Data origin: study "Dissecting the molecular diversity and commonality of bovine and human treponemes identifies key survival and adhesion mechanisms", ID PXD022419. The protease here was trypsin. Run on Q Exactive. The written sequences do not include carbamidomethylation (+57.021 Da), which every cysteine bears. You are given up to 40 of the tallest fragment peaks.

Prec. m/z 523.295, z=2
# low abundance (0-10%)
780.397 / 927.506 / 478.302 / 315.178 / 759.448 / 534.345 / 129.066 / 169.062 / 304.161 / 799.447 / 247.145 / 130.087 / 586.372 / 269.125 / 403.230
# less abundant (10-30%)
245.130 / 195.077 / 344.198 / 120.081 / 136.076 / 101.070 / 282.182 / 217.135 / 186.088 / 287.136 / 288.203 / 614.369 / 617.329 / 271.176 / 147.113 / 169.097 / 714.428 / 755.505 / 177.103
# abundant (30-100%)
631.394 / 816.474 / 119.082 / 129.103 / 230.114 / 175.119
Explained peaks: 175.119 (y1 +R), 288.203 (y2 +L), 534.345 (y4 +FV), 631.394 (y5 +P), 759.448 (y6 +Q), 816.474 (y7 +G), 230.114 (b2 +TQ), 287.136 (b3 +G), 271.176 (y2-NH3), 614.369 (y5-NH3), 799.447 (y7-NH3), 927.506 (y8-NH3), 269.125 (b3-H2O), 186.088 (internal QG), 217.135 (internal PF-CO), 245.130 (internal PF), 247.145 (internal FV), 344.198 (internal PFV), 101.070 (imm Q), 120.081 (imm F)
Call: TQGQPFVLR
Confidence in the match: 99%
Competing matches: none close
Calculated monoisotopic mass: 1044.5716 Da | Share of listed intensity explained: 60% | Backbone bonds with an ion: 6 of 8 | Protein match: Tetratricopeptide repeat protein (FUT82_16305, A0A0B7H1E2) | Location: 470-478 | Measured neutral mass: 1044.575 Da